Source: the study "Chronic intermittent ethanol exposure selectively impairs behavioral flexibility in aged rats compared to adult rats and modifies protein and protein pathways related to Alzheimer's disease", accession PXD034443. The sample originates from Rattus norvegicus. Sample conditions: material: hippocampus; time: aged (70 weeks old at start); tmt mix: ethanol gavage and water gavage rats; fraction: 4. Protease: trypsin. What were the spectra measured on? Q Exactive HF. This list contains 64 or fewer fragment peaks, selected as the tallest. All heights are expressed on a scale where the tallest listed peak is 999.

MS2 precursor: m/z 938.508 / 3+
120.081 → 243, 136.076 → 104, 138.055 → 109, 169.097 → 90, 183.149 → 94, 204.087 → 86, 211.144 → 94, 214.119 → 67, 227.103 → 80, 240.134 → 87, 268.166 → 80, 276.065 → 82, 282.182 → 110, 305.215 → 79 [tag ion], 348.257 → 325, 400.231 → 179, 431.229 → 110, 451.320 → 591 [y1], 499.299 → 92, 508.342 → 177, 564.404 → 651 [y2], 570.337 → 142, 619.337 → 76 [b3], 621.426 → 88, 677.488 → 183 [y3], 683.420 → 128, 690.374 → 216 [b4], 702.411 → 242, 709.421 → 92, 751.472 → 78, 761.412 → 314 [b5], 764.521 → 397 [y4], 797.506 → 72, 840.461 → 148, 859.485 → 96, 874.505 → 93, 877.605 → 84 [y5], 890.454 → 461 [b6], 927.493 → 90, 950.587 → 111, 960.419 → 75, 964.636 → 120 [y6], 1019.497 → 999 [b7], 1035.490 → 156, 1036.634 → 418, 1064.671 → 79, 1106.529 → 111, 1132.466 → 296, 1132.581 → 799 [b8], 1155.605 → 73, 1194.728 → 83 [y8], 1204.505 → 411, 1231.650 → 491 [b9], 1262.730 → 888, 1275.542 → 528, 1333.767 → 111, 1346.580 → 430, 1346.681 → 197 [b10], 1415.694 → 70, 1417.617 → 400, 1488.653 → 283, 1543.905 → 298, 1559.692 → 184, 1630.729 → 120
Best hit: (tmtpro)-NAEAAEEIVDC(cam)ITESLSILK(tmtpro)
Certainty: almost certain, 99%
PTMs: a TMTpro tag on the N-terminus, carbamidomethylation on C11 and a TMTpro tag on K20; Molecular formula: C109[13C]14H207N25[15N]4O42S; Calculated mass: 2812.5025 Da; Intensity explained: 40%; Cleavages seen: 15 of 19; Neutral mass: 2812.502 Da; Order taken from the database: N1-E3, C11-I12, T13-E14